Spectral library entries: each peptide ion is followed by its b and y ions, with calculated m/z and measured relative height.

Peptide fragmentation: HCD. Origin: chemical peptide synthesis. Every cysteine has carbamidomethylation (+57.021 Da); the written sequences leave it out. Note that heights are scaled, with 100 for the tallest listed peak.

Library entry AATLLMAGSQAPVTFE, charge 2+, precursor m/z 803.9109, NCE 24
(148.060 15) (y1)
(244.129 11) (b3)
(295.129 95) (y2)
(357.213 18) (b4)
(396.177 44) (y3)
(470.297 31) (b5)
(495.245 2) (y4)
(592.298 100) (y5)
(601.338 30) (b6)
(663.335 22) (y6)
(672.375 29) (b7)
(729.396 12) (b8)
(791.393 3) (y7)
(816.428 11) (b9)
(878.425 5) (y8)
(935.447 16) (y9)
(944.487 25) (b10)
(1006.484 20) (y10)
(1015.524 96) (b11)
(1112.577 3) (b12)
(1137.525 11) (y11)
(1211.645 18) (b13)
(1250.609 5) (y12)
(1312.693 17) (b14)

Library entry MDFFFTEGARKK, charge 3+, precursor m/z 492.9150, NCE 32
(147.113 24) (y1)
(247.075 65) (b2)
(275.208 5) (y2)
(280.187 4) (y5++)
(344.709 4) (y6++)
(394.143 15) (b3)
(395.233 25) (y7++)
(431.309 3) (y3)
(468.767 68) (y8++)
(502.346 6) (y4)
(541.212 2) (b4)
(542.301 68) (y9++)
(559.367 65) (y5)
(615.835 65) (y10++)
(673.349 86) (y11++)
(688.410 57) (y6)
(789.458 100) (y7)
(936.526 70) (y8)
(1083.595 14) (y9)

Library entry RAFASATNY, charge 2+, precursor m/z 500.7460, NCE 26
(182.081 65) (y1)
(296.124 34) (y2)
(353.188 13) (b7++)
(397.172 9) (y3)
(446.251 22) (b4)
(533.283 32) (b5)
(604.320 100) (b6)
(705.368 84) (b7)
(819.411 89) (b8)

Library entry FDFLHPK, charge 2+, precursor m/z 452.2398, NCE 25
(147.113 23) (y1)
(244.166 50) (y2)
(263.103 62) (b2)
(321.192 11) (y5++)
(378.706 4) (y6++)
(381.224 19) (y3)
(410.171 13) (b3)
(494.309 23) (y4)
(641.377 100) (y5)
(660.314 12) (b5)
(756.404 79) (y6)

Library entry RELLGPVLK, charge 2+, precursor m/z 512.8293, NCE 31
(147.113 17) (y1)
(256.663 1) (b4++)
(260.197 17) (y2)
(285.174 1) (b5++)
(286.151 1) (b2)
(333.700 6) (b6++)
(359.265 1) (y3)
(383.235 1) (b7++)
(399.235 1) (b3)
(439.777 1) (b8++)
(456.318 1) (y4)
(512.319 4) (b4)
(513.340 100) (y5)
(569.341 23) (b5)
(626.424 1) (y6)
(666.393 1) (b6)
(739.508 1) (y7)
(765.462 38) (b7)
(868.550 1) (y8)
(878.546 18) (b8)

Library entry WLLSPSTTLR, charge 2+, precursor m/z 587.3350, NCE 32
(175.119 5) (y1)
(288.203 1) (y2)
(300.171 48) (b2)
(337.695 8) (y6++)
(381.211 1) (y7++)
(389.251 1) (y3)
(413.255 6) (b3)
(490.298 2) (y4)
(500.287 3) (b4)
(577.330 4) (y5)
(674.383 55) (y6)
(761.415 56) (y7)
(874.499 100) (y8)
(987.583 16) (y9)

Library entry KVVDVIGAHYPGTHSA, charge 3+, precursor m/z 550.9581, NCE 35
(177.087 17) (y2)
(228.171 12) (b2)
(285.138 3) (y6++)
(314.146 14) (y3)
(327.239 5) (b3)
(415.194 5) (y4)
(435.199 8) (y8++)
(442.266 5) (b4)
(460.272 31) (b9++)
(470.717 2) (y9++)
(472.215 7) (y5)
(499.228 10) (y10++)
(541.334 10) (b5)
(541.803 8) (b10++)
(555.770 11) (y11++)
(569.268 100) (y6)
(605.304 9) (y12++)
(618.840 4) (b12++)
(654.419 2) (b6)
(662.818 11) (y13++)
(669.364 6) (b13++)
(711.440 5) (b7)
(712.352 20) (y14++)
(732.331 28) (y7)
(761.886 8) (y15++)
(782.477 32) (b8)
(869.390 10) (y8)
(919.536 7) (b9)
(940.427 4) (y9)
(997.449 19) (y10)
(1082.599 4) (b10)
(1110.533 9) (y11)
(1209.601 2) (y12)

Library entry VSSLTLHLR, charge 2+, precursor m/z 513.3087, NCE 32
(175.119 15) (y1)
(187.108 26) (b2)
(269.677 2) (y4++)
(274.140 8) (b3)
(288.203 14) (y2)
(320.200 12) (y5++)
(376.742 14) (y6++)
(387.224 1) (b4)
(420.259 30) (y7++)
(425.262 40) (y3)
(463.775 49) (y8++)
(488.271 1) (b5)
(538.346 41) (y4)
(601.356 1) (b6)
(639.394 100) (y5)
(738.414 2) (b7)
(752.478 30) (y6)
(839.510 81) (y7)
(851.499 1) (b8)
(926.542 64) (y8)

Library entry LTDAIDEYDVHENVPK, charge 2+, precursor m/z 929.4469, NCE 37
(147.113 18) (y1)
(215.139 29) (b2)
(244.166 100) (y2)
(330.166 81) (b3)
(343.234 3) (y3)
(401.203 51) (b4)
(457.277 10) (y4)
(514.287 2) (b5)
(586.320 11) (y5)
(629.314 3) (b6)
(723.378 22) (y6)
(822.447 8) (y7)
(937.474 9) (y8)
(1036.447 2) (b9)
(1100.537 7) (y9)
(1229.580 5) (y10)
(1272.574 3) (b11)
(1344.607 12) (y11)
(1457.691 4) (y12)
(1515.660 3) (b13)

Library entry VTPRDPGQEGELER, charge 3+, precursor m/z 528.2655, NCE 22
(175.119 1) (y1)
(201.123 19) (b2)
(285.156 1) (b5++)
(302.158 1) (y5++)
(304.162 1) (y2)
(333.682 1) (b6++)
(362.193 1) (b7++)
(366.680 1) (y6++)
(417.246 1) (y3)
(426.222 2) (b8++)
(430.709 1) (y7++)
(454.277 1) (b4)
(459.220 1) (y8++)
(490.743 2) (b9++)
(507.746 3) (y9++)
(519.254 1) (b10++)
(546.288 1) (y4)
(565.260 1) (y10++)
(569.304 1) (b5)
(583.775 1) (b11++)
(603.310 5) (y5)
(640.318 1) (b12++)
(643.310 1) (y11++)
(691.837 100) (y12++)
(704.839 1) (b13++)
(723.378 1) (b7)
(732.352 4) (y6)
(742.360 5) (y13++)
(851.437 1) (b8)
(860.411 1) (y7)
(980.480 1) (b9)
(1014.485 1) (y9)
(1129.512 1) (y10)

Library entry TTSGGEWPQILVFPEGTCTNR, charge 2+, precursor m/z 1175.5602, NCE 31
(175.119 5) (y1)
(533.220 8) (b6)
(708.309 13) (y6)
(719.299 22) (b7)
(909.454 10) (y15++)
(934.405 100) (y8)
(944.411 6) (b9)
(1057.495 7) (b10)
(1081.473 91) (y9)
(1170.579 5) (b11)
(1180.542 42) (y10)
(1269.647 4) (b12)
(1293.626 54) (y11)
(1406.710 13) (y12)
(1534.768 6) (y13)
(1631.821 91) (y14)

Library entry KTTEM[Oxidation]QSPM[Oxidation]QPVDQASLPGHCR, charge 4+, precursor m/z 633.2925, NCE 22
(230.150 1) (b2)
(313.645 15) (y5++)
(331.198 1) (b3)
(335.150 1) (y2)
(368.171 2) (b6++)
(370.187 1) (y6++)
(411.687 14) (b7++)
(413.703 1) (y7++)
(446.219 17) (y12+++)
(449.222 1) (y8++)
(488.905 2) (y13+++)
(513.251 2) (y9++)
(529.230 1) (y4)
(533.731 16) (b9++)
(570.268 58) (y15+++)
(570.764 8) (y10++)
(597.760 27) (b10++)
(599.279 9) (y16+++)
(607.276 3) (b5)
(620.299 6) (y11++)
(626.283 24) (y5)
(641.965 2) (y17+++)
(646.286 2) (b11++)
(668.825 100) (y12++)
(690.977 3) (y18+++)
(695.821 2) (b12++)
(732.854 18) (y13++)
(735.334 6) (b6)
(739.367 1) (y6)
(753.334 2) (b13++)
(767.673 1) (y20+++)
(806.372 5) (y14++)
(822.366 28) (b7)
(826.399 2) (y7)
(852.882 1) (b15++)
(854.898 26) (y15++)
(896.398 2) (b16++)
(897.436 2) (y8)
(898.414 2) (y16++)
(1066.454 4) (b9)
(1140.521 1) (y10)
(1194.513 4) (b10)

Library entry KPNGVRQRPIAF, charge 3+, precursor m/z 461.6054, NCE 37
(166.086 8) (y1)
(226.155 1) (b2)
(237.123 3) (y2)
(340.198 1) (b3)
(390.727 1) (b7++)
(397.219 1) (b4)
(447.260 2) (y4)
(522.309 3) (y9++)
(579.331 12) (y10++)
(603.361 1) (y5)
(627.857 100) (y11++)
(731.420 2) (y6)

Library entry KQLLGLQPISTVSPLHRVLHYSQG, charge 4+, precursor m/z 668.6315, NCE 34
(204.098 1) (y2)
(257.161 1) (b2)
(291.130 1) (y3)
(327.221 1) (b6++)
(370.245 1) (b3)
(391.250 1) (b7++)
(439.777 1) (b8++)
(454.193 1) (y4)
(480.257 100) (y8++)
(483.329 2) (b4)
(540.350 7) (b5)
(591.252 2) (y5)
(631.011 1) (y17+++)
(653.434 6) (b6)
(653.854 2) (y11++)
(697.370 3) (y12++)
(704.336 1) (y6)
(730.399 1) (y20+++)
(746.905 1) (y13++)
(781.493 5) (b7)
(797.428 1) (y14++)
(803.405 1) (y7)
(840.944 7) (y15++)
(897.487 1) (y16++)
(946.013 3) (y17++)
(959.506 1) (y8)
(1306.702 1) (y11)